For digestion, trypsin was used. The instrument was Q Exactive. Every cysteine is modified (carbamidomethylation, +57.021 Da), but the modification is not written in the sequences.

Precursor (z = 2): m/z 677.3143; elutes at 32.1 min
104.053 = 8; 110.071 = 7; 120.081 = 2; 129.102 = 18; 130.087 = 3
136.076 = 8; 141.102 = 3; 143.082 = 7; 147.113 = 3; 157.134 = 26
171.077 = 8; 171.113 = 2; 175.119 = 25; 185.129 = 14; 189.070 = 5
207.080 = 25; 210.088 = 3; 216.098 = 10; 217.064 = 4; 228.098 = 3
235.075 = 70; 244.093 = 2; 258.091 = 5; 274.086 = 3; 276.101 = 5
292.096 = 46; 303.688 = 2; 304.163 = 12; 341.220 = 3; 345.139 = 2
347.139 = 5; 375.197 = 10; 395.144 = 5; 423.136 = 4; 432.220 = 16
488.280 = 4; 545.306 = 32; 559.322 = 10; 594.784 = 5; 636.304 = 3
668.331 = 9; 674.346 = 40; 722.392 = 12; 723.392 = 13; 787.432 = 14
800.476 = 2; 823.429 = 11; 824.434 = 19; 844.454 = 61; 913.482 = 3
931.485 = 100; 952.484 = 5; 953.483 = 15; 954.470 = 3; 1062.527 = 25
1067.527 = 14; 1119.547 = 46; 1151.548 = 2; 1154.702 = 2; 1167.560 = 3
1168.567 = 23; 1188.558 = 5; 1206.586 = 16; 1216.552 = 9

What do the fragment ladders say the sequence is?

Precursor m/z 677.3143 at 2+ works out to 1352.614 Da neutral mass.

With water plus a proton (19.018) as the starting point, the y ladder from the C-terminus reads:
y1 175.119: +156.101 = R
y2 304.163: +129.044 = E
y3 432.220: +128.057 = Q
y4 545.306: +113.086 = L/I
y5 674.346: +129.040 = E
y6 787.432: +113.086 = L/I
y7 844.454: +57.022 = G
y8 931.485: +87.031 = S
y9 1062.527: +131.042 = M
y10 1119.547: +57.020 = G
y11 1206.586: +87.039 = S
Subtracting the last y ion from MH+: 147.04 = M(+15.99)

b-ion ladder, read starting at the N-terminus, from a single proton (1.007):
b2 235.075: +234.068 = tentatively M(+15.99) + S, order unknown
b3 292.096: +57.021 = G
b4 423.136: +131.040 = M

Peptide match M(+15.99)SGMSGLELQER; calc. mass 1352.606 Da. The ladders do not distinguish L from I.

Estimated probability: 99%
Annotated peaks:
immonium M: 104.05
b2-CH4SO: 171.08
int(GL): 171.11
y1: 175.12
int(GM): 189.07
a2: 207.08
b2-H2O: 217.06
b3-CH4SO: 228.10
b2: 235.08
int(SGM-H2O): 258.09
b3-H2O: 274.09
int(SGM): 276.10
b3: 292.10
y2: 304.16
a4: 395.14
b4: 423.14
y3: 432.22
y4: 545.31
y11-H2O++: 594.78
y5: 674.35
y6: 787.43
y7: 844.45
y8-H2O: 913.48
y8: 931.49
y9: 1062.53
y10: 1119.55
y11: 1206.59